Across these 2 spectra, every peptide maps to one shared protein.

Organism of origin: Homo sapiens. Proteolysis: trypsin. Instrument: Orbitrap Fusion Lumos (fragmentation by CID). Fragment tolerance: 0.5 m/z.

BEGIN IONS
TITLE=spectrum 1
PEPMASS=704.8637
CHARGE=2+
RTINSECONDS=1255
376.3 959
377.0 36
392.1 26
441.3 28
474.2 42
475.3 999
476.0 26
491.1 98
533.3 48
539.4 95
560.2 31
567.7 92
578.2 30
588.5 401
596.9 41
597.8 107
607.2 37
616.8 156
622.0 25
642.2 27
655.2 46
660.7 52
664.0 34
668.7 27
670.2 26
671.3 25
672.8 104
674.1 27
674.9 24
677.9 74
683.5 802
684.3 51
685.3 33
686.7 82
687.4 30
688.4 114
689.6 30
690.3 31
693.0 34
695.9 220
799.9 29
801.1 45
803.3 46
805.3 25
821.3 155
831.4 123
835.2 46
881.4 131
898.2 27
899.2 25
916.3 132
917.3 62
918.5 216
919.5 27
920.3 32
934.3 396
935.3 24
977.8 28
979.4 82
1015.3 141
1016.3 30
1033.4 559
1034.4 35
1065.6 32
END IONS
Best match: VDEM(+15.99)SQDIVK(+229.16) (0.99)
Assignments: 475.3: y2; 376.3: y1; 1033.4: b9; 588.5: y3; 934.3: b8; 695.9: precursor-18^2; 918.5: y6; 821.3: b7; 1015.3: b9-18; 916.3: b8-18; 831.4: y5; 597.8: y8^2; 491.1: b4; 533.3: y7^2; 803.3: b7-18; 1034.4: b9 iso1; 1065.6: y7; 560.2: b5-18; 1016.3: b9-18 iso1; 578.2: b5; 919.5: y6 iso1; 935.3: b8 iso1

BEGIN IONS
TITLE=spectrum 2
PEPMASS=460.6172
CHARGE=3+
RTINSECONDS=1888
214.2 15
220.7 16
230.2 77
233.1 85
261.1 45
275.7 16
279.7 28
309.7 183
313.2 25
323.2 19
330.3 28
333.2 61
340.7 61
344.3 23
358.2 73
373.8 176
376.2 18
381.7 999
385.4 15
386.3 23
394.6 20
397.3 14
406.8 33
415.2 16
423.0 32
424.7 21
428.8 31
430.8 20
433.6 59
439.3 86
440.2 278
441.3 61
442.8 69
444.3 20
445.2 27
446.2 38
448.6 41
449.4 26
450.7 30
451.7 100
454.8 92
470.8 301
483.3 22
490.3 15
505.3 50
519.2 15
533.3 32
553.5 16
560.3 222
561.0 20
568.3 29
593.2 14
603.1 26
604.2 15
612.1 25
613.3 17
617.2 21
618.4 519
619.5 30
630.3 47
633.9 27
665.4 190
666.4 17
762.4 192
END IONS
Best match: LFK(+229.16)PPQPPAR (0.99)
Assignments: 381.7: y7^2; 618.4: b3; 470.8: b6^2; 440.2: y4; 560.3: y8^2; 762.4: y7; 665.4: y6; 309.7: b3^2; 454.8: precursor-18^3; 233.1: a2; 441.3: y4 iso1; 333.2: y6^2; 261.1: b2; 406.8: b5^2; 619.5: b3 iso1; 568.3: y5; 633.9: y9^2; 666.4: y6 iso1

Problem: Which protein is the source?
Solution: Eukaryotic translation initiation factor 3 subunit H (EIF3H, O15372).

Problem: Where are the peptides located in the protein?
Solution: VDEMSQDIVK (250-259), LFKPPQPPAR (304-313).

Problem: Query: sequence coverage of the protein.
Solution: 20/352 residues (6%).